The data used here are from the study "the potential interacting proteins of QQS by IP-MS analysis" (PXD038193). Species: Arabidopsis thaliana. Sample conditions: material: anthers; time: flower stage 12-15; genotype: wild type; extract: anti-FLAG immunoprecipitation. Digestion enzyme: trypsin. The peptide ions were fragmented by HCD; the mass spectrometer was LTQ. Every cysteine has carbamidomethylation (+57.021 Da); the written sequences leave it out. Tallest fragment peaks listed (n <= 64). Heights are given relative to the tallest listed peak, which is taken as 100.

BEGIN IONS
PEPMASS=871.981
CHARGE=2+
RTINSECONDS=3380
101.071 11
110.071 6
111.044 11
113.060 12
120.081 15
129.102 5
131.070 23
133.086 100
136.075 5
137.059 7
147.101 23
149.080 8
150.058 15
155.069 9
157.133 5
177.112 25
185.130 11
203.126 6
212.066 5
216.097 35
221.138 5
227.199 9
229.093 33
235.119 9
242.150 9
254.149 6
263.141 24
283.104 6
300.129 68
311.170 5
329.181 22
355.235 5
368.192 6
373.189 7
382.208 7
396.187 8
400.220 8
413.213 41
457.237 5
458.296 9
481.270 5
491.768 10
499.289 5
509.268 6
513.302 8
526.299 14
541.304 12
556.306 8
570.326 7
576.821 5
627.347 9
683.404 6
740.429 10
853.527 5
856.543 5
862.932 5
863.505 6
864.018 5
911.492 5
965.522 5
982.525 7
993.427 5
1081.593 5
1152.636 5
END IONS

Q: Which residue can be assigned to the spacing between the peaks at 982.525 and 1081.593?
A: The step is 99.068; valine (V) has residue mass 99.068 and matches it.

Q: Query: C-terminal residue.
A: Methionine (M).

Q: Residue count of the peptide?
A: 17 residues.

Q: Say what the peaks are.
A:
150.058 y1
263.141 y2
229.093 b2
300.129 b3
413.213 b4
526.299 b5
911.492 b9
982.525 b10
1081.593 b11
1152.636 b12
373.189 y3-18
212.066 b2-17
283.104 b3-17
396.187 b4-17
509.268 b5-17
242.150 int(AVA)
311.170 int(SQI-18)
329.181 int(SQI)
355.235 int(ALIG)
400.220 int(SQIA)
101.071 Q immonium

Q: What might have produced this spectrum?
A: NNALIGSQIAVALSQLM - confident, 99%

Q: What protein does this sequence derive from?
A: Pseudouridine-5'-phosphate glycosidase (PUMY, Q84K35), residues 314 to 330; the same sequence is also encoded elsewhere (other genes: 2).